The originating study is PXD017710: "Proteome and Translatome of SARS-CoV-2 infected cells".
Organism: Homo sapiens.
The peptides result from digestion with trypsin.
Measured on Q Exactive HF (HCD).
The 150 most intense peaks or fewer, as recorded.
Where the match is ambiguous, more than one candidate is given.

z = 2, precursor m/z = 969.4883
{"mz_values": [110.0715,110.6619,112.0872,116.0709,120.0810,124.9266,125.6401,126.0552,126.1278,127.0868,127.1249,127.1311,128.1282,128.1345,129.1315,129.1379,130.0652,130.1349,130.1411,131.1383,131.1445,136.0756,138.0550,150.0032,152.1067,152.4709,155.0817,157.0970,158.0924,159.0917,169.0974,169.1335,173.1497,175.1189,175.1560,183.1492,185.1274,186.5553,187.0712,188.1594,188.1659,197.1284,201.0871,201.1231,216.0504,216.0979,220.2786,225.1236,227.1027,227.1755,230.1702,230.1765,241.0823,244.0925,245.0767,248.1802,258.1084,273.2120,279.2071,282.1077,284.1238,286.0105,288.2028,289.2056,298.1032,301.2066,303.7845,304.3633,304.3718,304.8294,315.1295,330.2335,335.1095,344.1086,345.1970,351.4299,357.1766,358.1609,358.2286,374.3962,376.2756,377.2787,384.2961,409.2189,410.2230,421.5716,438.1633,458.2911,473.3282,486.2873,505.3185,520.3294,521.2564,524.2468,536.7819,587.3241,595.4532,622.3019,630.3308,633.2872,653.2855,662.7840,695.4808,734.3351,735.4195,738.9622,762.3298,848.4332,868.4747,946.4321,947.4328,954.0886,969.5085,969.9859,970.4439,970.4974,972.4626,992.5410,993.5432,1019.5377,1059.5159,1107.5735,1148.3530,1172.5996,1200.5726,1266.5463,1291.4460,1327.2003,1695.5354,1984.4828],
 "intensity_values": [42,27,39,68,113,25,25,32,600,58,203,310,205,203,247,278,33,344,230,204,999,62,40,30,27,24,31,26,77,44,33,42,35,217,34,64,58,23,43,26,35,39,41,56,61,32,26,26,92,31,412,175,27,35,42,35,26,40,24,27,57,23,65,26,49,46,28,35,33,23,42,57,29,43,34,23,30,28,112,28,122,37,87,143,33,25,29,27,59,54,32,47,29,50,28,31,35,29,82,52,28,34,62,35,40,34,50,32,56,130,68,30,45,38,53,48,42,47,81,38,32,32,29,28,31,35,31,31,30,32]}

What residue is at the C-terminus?
Arginine (R)

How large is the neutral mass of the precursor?
M = (m/z − 1.00728) × 2 = 1936.962 Da.

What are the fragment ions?
ion	m/z
y1	175.1189
y3	409.2189
y4	524.2468
y5	653.2855
y8	992.5410
y9	1107.5735
b1	358.2286
b2	486.2873
b6	946.4321
b7	1059.5159
b8	1172.5996
y1-NH3	158.0924
a1	330.2335
a2	458.2911
internal EDL	358.1609
R-NH3 immonium	112.0872
F immonium	120.0810
cleaved tag	230.1702
reporter	126.1278
reporter	127.1249
reporter	127.1311
reporter	128.1282
reporter	128.1345
reporter	129.1315
reporter	129.1379
reporter	130.1349
reporter	130.1411
reporter	131.1383
reporter	131.1445
y3 isotope	410.2230
b6 isotope	947.4328

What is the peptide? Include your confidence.
[+229.1629]-QQSEEDLLLQ[+0.9840]DFSR
Chance of being right: 99%
Competing matches: nothing close

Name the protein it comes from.
Translocon-associated protein subunit gamma (SSR3, Q9UNL2), residues 9 to 22.

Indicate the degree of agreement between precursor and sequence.
The calculated m/z is 969.4863, so the error is +2.0 ppm.

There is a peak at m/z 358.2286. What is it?
m/z 358.2286 corresponds to b1, i.e. the first residue (Q), charge 1+.

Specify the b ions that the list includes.
b1, b2, b6, b7 and b8.